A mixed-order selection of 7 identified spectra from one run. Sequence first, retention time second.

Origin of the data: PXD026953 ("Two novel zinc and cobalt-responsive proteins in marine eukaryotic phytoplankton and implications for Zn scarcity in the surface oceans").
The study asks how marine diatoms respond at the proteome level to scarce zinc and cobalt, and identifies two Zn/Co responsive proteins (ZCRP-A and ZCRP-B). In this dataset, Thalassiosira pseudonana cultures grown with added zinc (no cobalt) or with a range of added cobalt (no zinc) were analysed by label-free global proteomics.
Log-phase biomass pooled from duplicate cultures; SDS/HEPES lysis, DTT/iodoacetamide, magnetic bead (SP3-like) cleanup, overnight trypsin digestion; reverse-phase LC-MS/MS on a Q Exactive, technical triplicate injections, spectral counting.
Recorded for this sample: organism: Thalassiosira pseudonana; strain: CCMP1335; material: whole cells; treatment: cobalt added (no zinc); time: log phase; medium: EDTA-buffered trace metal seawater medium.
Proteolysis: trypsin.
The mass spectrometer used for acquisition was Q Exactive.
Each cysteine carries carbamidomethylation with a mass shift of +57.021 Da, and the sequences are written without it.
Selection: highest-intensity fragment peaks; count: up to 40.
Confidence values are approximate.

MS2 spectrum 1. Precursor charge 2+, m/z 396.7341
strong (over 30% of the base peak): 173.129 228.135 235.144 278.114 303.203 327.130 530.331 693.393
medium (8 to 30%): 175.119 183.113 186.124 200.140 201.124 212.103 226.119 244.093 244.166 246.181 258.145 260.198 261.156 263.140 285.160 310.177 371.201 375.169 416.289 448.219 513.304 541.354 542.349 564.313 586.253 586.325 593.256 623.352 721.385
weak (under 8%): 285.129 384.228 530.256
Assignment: VYNIGVK 99%
Peak labels:
m/z 693.39: y6
m/z 530.33: y5
m/z 235.14: a2
m/z 303.20: y3
m/z 228.14: internal NI
m/z 278.11: internal YN
m/z 416.29: y4
m/z 513.30: y5-NH3
m/z 200.14: internal NI-CO
m/z 246.18: y2
m/z 448.22: internal YNIG
m/z 263.14: b2
m/z 384.23: internal NIGV
m/z 530.26: b5-NH3
RT: 43.5 min

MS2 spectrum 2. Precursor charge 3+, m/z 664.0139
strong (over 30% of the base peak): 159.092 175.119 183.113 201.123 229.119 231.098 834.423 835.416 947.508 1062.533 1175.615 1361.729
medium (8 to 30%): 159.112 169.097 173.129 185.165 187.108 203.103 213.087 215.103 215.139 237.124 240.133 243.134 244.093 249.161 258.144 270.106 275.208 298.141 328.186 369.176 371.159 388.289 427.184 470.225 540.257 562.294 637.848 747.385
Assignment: LDVTEASVLDLSDDELKK 99%
Peak labels:
m/z 229.12: b2
m/z 1175.62: y10
m/z 201.12: a2
m/z 1062.53: y9
m/z 231.10: internal TE
m/z 834.42: y7
m/z 1361.73: y12
m/z 947.51: y8
m/z 187.11: internal SV
m/z 240.13: internal ASV-H2O
m/z 203.10: internal TE-CO
m/z 388.29: y3
m/z 637.85: y11^2
m/z 747.39: y6
m/z 275.21: y2
m/z 169.10: internal SV-H2O
m/z 258.14: internal ASV
m/z 328.19: b3
m/z 213.09: internal TE-H2O
m/z 243.13: internal EL
m/z 215.10: internal DV
m/z 215.14: internal EL-CO
m/z 159.11: internal SV-CO
RT: 135.2 min

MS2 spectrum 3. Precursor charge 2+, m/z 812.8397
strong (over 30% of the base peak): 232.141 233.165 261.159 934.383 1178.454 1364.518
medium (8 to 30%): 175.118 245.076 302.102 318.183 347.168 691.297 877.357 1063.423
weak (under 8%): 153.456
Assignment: FLGEDEGGENTEDGR 99%
Peak labels:
m/z 233.17: a2
m/z 1364.52: y13
m/z 934.38: b9
m/z 232.14: y2
m/z 1178.45: y11
m/z 261.16: b2
m/z 877.36: y8
m/z 347.17: y3
m/z 1063.42: y10
m/z 175.12: y1
m/z 318.18: b3
m/z 691.30: b6
m/z 245.08: internal ED
RT: 44.3 min

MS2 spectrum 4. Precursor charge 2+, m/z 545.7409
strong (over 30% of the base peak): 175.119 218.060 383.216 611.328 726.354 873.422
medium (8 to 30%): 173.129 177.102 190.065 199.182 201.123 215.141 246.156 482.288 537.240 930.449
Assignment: CGFDEVHAR 99%
Peak labels:
m/z 218.06: b2
m/z 726.35: y6
m/z 383.22: y3
m/z 175.12: y1
m/z 873.42: y7
m/z 611.33: y5
m/z 246.16: y2
m/z 930.45: y8
m/z 482.29: y4
m/z 190.07: a2
RT: 34.0 min

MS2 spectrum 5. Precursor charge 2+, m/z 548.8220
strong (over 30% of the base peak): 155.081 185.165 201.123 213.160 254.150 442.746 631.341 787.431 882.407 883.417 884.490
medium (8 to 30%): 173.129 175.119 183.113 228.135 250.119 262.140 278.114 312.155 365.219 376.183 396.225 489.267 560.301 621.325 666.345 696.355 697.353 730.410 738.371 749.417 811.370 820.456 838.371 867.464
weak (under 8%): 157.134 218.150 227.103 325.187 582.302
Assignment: VLPGVAALNDK 99%
Peak labels:
m/z 185.17: a2
m/z 787.43: y8
m/z 631.34: y6
m/z 155.08: internal PG
m/z 884.49: y9
m/z 442.75: y9^2
m/z 254.15: internal PGV
m/z 213.16: b2
m/z 730.41: y7
m/z 560.30: y5
m/z 262.14: y2
m/z 489.27: y4
m/z 396.23: internal PGVAA
m/z 867.46: y9-NH3
m/z 376.18: y3
m/z 228.14: internal LN
m/z 325.19: internal PGVA
RT: 71.2 min

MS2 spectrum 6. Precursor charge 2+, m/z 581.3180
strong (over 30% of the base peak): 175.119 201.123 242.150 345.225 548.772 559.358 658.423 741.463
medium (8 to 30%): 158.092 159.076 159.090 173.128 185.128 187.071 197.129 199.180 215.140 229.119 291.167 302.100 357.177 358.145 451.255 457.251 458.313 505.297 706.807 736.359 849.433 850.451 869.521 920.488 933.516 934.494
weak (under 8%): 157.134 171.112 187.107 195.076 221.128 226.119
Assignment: DLQM[Oxidation]VTIGIR 99%
Peak labels:
m/z 201.12: a2
m/z 175.12: y1
m/z 559.36: y5
m/z 658.42: y6
m/z 345.23: y3
m/z 741.46: y7-CH4SO
m/z 242.15: internal LQ
m/z 229.12: b2
m/z 933.52: y8
m/z 458.31: y4
m/z 357.18: b3
m/z 197.13: internal TI-H2O
m/z 869.52: y8-CH4SO
m/z 158.09: y1-NH3
m/z 215.14: internal TI
m/z 171.11: internal IG
RT: 84.9 min

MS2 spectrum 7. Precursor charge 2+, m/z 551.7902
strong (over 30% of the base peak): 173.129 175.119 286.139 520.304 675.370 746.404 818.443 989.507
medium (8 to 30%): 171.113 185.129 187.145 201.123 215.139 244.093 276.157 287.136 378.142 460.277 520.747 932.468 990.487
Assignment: LGDAASQAIEK 99%
Peak labels:
m/z 286.14: b3
m/z 746.40: y7
m/z 675.37: y6
m/z 932.47: y9
m/z 276.16: y2
m/z 171.11: b2
m/z 460.28: y4
m/z 185.13: internal AI
m/z 287.14: internal ASQ
m/z 244.09: internal GDA
RT: 35.4 min